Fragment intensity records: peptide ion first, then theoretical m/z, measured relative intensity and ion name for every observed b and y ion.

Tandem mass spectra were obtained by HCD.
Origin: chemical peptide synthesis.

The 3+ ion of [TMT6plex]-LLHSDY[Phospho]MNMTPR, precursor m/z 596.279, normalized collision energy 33
-----
[519.747,1000] = b6^2
[398.232,940] = b5^2
[456.338,940] = b2
[297.202,570] = b3^2
[618.303,490] = y5
[272.172,440] = y2
[593.397,390] = b3
[642.288,380] = b8^2
[373.219,330] = y3
[749.343,280] = y6
[504.260,270] = y4
[340.718,250] = b4^2
[343.254,240] = b1
[585.267,220] = b7^2
[175.119,150] = y1
[992.373,120] = y7
[1194.432,110] = y9
[1107.400,100] = y8
[597.720,60] = y9^2
[666.249,60] = y10^2
[707.809,50] = b9^2
[680.429,40] = b4
[795.456,30] = b5
[806.859,20] = b11^2
[722.791,10] = y11^2
[758.332,10] = b10^2
[1038.486,10] = b6
-----

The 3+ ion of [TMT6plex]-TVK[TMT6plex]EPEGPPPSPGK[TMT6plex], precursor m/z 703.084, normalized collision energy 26
-----
[648.882,1000] = b8^2
[571.845,960] = b6^2
[600.355,850] = b7^2
[458.797,740] = b4^2
[454.774,670] = y7^2
[811.488,590] = y6
[714.435,420] = y5
[789.451,420] = b11^2
[530.350,390] = y3
[965.562,370] = y8
[406.247,310] = y6^2
[1199.704,310] = b7
[908.540,230] = y7
[1191.657,180] = y10
[483.285,160] = y8^2
[596.332,150] = y10^2
[1142.682,130] = b6
[916.587,120] = b4
[839.482,100] = y12^2
[889.017,90] = y13^2
[617.382,80] = y4
[331.218,50] = b1
[394.276,50] = b3^2
[265.679,30] = y3^2
[376.276,30] = y1
[430.286,30] = b2
[433.297,30] = y2
[866.488,30] = b13^2
[1296.756,20] = b8
-----

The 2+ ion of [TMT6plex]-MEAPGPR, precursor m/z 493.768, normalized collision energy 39
-----
[490.253,1000] = b2
[561.290,990] = b3
[497.283,760] = y5
[715.365,520] = b5
[426.246,370] = y4
[175.119,360] = y1
[361.211,320] = b1
[626.326,180] = y6
[272.172,120] = y2
[658.343,90] = b4
[329.193,40] = y3
-----

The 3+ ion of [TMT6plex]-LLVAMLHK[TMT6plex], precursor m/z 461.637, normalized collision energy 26
-----
[513.335,1000] = y2
[257.171,940] = y2^2
[626.444,790] = b4
[757.484,750] = b5
[376.276,500] = y1
[870.568,350] = b6
[313.713,270] = y3^2
[555.407,180] = b3
[379.233,110] = y4^2
[504.317,100] = b7^2
[456.338,90] = b2
[414.752,60] = y5^2
[343.254,40] = b1
[520.828,30] = y7^2
[828.496,20] = y5
-----

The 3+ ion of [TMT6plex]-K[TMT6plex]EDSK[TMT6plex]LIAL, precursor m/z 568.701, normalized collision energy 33
-----
[416.252,1000] = b3^2
[873.597,229] = y6
[358.739,200] = b2^2
[294.218,114] = b1^2
[203.139,86] = y2
[694.939,86] = b6^2
[751.482,86] = b7^2
[132.102,57] = y1
[459.768,57] = b4^2
[638.397,57] = b5^2
[787.000,29] = b8^2
[988.624,29] = y7
-----

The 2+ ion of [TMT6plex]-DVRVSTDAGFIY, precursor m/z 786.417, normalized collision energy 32
-----
[639.338,1000] = b10^2
[501.775,540] = b7^2
[695.880,420] = b11^2
[565.804,360] = b9^2
[1277.669,220] = b10
[1130.600,140] = b9
[1227.637,120] = y11
[345.197,110] = b1
[295.165,90] = y2
[1002.542,80] = b7
[182.081,50] = y1
[537.293,50] = b8^2
[444.266,20] = b2
[600.367,20] = b3
[1073.579,20] = b8
[1390.753,20] = b11
-----

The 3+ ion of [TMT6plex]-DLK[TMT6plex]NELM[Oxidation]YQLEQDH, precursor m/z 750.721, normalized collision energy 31
-----
[156.077,1000] = y1
[805.437,430] = b9^2
[271.104,410] = y2
[1048.043,340] = b13^2
[529.816,310] = b5^2
[586.358,310] = b6^2
[659.876,300] = b7^2
[861.979,230] = b10^2
[926.500,220] = b11^2
[741.407,170] = b8^2
[399.162,160] = y3
[345.197,120] = b1
[528.205,110] = y4
[641.289,90] = y5
[990.529,90] = b12^2
[932.411,60] = y7
[465.295,40] = b4^2
[408.273,30] = b3^2
[1171.709,30] = b6
-----